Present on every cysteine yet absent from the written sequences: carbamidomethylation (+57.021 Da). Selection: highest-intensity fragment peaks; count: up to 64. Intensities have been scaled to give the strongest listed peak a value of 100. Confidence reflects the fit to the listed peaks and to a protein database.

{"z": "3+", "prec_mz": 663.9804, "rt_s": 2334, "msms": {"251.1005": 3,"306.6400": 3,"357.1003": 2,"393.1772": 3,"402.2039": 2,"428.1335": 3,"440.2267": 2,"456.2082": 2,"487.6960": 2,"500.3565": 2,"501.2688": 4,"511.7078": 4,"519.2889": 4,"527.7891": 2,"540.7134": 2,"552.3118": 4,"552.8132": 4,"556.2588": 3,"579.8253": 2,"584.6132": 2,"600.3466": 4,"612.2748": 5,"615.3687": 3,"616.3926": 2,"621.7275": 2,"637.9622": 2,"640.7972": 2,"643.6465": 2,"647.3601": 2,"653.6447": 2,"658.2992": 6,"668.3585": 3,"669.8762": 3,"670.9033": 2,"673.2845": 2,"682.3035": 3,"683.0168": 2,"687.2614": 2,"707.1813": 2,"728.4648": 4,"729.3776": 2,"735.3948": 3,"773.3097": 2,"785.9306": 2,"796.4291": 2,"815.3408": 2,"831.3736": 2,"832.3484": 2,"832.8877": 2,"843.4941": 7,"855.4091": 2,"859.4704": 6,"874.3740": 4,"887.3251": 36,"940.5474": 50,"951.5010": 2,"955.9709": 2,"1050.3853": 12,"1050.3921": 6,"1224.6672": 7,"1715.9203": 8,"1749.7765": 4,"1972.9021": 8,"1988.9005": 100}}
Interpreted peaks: {"500.3565": "y4", "728.4648": "y6 +ID", "843.4941": "y7 +D", "940.5474": "y8 +P", "552.3118": "y9^2+ +Y", "440.2267": "b4", "612.2748": "b6 +DG", "306.6400": "b6^2+", "887.3251": "b8 +CD", "1050.3921": "b9 +Y", "658.2992": "p-NH3^3+", "552.8132": "y9^2+ isotope"}
Leading candidate: RPDADGCDYPDIDLVLR
How sure: good, 90%
Mods: only the fixed ones | Molecular formula: C84H132N24O30S | Theoretical neutral mass: 1988.9262 Da | Error: -3.4 ppm | Protein's organism: Caulobacter vibrioides | Measured neutral mass: 1988.919 Da | Order not shown by the fragments: R1-A4, D5-G6, C7-D8, I12-D13, L14-R17

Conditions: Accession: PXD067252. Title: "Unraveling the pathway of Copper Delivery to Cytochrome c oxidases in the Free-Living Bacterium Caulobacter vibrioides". organism=Caulobacter vibrioides NA1000. Sample conditions: strain: NA1000; material: whole cells. The sample was digested using trypsin. Analysis was carried out on timsTOF Pro.